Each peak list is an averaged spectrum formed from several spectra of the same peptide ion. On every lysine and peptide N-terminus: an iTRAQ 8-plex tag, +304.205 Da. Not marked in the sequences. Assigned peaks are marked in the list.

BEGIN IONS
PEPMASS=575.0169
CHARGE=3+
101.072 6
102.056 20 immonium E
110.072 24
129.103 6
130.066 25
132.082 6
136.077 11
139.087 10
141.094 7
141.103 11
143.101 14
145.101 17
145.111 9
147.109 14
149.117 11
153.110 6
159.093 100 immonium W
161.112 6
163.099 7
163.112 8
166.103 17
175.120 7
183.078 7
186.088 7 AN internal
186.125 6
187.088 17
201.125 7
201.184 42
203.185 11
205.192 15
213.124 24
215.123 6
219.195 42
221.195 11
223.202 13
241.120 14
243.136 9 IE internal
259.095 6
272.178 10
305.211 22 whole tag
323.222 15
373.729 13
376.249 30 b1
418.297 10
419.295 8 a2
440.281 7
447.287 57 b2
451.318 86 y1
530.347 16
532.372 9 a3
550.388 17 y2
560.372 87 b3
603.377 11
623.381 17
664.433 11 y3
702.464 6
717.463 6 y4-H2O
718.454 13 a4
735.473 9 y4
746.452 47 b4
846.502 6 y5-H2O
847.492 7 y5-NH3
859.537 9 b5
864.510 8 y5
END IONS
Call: AAIWIEANVK
ID confidence: 99%
Modified residues: only the fixed ones | Chemical formula: C66[13C]14H131N19[15N]2O20 | Calculated monoisotopic mass: 1722.0290 Da | Intensity explained: 51% | Bond coverage: 9 of 9 | From protein: Dye-decolorizing peroxidase YfeX (yfeX, P76536) | Residues: 15-24 | Species: Escherichia coli | Stretches of unproven order: none

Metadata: Organism(s): Escherichia coli. Method used for fragmentation: HCD.